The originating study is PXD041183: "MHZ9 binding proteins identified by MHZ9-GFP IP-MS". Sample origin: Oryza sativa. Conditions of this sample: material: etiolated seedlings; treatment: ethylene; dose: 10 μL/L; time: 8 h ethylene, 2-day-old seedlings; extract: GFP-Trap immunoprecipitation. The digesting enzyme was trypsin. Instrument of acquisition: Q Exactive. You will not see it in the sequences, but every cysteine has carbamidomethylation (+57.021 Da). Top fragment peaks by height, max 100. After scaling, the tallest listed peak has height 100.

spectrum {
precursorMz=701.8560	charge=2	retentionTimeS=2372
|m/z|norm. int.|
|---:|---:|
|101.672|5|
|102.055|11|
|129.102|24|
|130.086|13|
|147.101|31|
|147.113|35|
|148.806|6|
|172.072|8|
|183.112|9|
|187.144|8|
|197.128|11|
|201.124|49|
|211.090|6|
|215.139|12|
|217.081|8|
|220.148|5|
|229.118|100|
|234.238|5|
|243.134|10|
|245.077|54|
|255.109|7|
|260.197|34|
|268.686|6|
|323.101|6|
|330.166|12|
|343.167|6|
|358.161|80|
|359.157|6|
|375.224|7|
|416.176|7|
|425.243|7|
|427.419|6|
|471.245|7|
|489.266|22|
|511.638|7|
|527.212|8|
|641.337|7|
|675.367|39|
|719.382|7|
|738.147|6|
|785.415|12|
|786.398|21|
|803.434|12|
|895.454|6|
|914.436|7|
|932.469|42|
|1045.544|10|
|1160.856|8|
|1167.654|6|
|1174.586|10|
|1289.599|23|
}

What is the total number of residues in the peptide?
12 residues long.

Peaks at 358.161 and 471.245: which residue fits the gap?
gap=113.084; residue=leucine or isoleucine (L/I); residue mass=113.084

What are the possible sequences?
{"IDELEQSVNDLK": "99%"}

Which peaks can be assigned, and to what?
147.113 y1, 260.197 y2, 375.224 y3, 489.266 y4, 675.367 y6, 932.469 y8, 1045.544 y9, 1174.586 y10, 229.118 b2, 358.161 b3, 471.245 b4, 129.102 y1-H2O, 130.086 y1-NH3, 785.415 y7-H2O, 786.398 y7-NH3, 201.124 a2, 330.166 a3, 215.139 int(EL-CO), 217.081 int(DE-CO), 243.134 int(EL), 245.077 int(DE), 416.176 int(SVND), 102.055 immonium E

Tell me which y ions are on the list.
y1, y2, y3, y4, y6, y8, y9 and y10.